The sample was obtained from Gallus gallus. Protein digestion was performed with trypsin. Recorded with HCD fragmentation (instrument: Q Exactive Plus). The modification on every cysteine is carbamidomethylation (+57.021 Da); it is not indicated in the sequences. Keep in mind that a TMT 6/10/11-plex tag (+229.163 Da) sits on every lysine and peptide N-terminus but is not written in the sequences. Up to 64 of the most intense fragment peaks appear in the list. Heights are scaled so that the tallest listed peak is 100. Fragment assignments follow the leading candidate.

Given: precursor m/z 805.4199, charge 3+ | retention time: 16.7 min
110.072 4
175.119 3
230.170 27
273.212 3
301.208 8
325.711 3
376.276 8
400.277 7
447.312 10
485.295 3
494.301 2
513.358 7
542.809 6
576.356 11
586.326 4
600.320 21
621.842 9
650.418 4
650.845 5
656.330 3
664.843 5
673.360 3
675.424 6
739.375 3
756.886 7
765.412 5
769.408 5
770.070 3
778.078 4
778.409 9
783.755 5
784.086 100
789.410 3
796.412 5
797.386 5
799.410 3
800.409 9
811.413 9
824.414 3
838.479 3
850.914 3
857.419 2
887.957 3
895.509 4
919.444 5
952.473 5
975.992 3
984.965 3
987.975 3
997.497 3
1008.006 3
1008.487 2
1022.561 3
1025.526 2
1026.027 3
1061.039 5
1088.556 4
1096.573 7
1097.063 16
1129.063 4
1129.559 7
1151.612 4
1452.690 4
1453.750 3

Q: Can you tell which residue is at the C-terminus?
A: K, lysine.

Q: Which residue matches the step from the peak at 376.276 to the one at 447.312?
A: Gap of 71.036 observed, consistent with residue mass 71.037 for alanine (A).

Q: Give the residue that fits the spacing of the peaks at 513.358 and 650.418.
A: Measured gap 137.060 versus residue mass 137.059: a match to histidine (H).

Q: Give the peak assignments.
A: 110.07 is imm H; 230.17 is cleaved tag; 273.21 is a1; 301.21 is b1; 325.71 is b4 2+; 376.28 is y1; 400.28 is b2; 447.31 is y2; 485.30 is b6 2+; 513.36 is b3; 542.81 is b7 2+; 576.36 is y3; 600.32 is b8 2+; 650.42 is b4; 656.33 is b9-NH3 2+; 664.84 is b9 2+; 675.42 is y4; 784.09 is p-CH4SO 3+; 799.41 is p-H2O 3+; 838.48 is y5; 1151.61 is y8-CH4SO

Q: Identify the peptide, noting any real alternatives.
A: AVIHYRDDETM(ox)YVEAK 99%

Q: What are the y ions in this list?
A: y1, y2, y3, y4 and y5.